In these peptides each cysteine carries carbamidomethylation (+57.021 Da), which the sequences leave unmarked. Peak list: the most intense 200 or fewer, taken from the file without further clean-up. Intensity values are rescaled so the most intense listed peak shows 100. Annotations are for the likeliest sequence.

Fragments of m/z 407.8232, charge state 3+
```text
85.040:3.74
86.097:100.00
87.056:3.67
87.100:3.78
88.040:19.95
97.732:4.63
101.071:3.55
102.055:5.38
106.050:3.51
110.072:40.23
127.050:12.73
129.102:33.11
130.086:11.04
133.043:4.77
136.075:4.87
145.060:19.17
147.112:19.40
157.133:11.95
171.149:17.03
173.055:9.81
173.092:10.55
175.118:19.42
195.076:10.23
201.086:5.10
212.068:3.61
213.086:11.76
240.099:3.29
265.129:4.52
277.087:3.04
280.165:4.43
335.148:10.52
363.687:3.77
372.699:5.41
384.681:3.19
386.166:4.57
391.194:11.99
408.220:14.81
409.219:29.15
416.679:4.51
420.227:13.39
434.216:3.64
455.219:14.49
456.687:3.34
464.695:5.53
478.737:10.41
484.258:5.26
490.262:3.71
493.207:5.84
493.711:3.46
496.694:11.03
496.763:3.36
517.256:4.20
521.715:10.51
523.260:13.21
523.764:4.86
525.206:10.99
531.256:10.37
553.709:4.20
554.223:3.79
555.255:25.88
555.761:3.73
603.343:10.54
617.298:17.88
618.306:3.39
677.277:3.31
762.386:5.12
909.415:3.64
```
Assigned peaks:
y1	175.118
y2	335.148
y3	434.216
y6 2+	416.679
y7 2+	496.694
y8 2+	525.206
y9 2+	553.709
b2	173.055
y4-CH4SO	517.256
y6-CH4SO 2+	384.681
y7-CH4SO 2+	464.695
y8-CH4SO 2+	493.207
y9-CH4SO 2+	521.715
b3-H2O	212.068
a1	88.040
a2	145.060
N immonium	87.056
H immonium	110.072
C(cam) immonium	133.043
y8-CH4SO 2+ M+1	493.711
Top candidate: DGGCNHM[Oxidation]VCR
Assignment confidence: very high, 99%
Other contenders: none
Share of listed intensity explained: 28%; Taxon: Homo sapiens

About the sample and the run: The specimen is from Homo sapiens. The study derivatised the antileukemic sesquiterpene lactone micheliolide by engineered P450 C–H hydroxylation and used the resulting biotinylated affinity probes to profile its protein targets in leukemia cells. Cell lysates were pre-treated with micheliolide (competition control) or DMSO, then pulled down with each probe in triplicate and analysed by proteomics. Experimental condition: strain: M9-ENL1; material: cell lysate; extract: neutravidin pull-down with biotinylated micheliolide probe. Protease for the digest: trypsin. Note that the data were acquired on Q Exactive Plus with HCD fragmentation.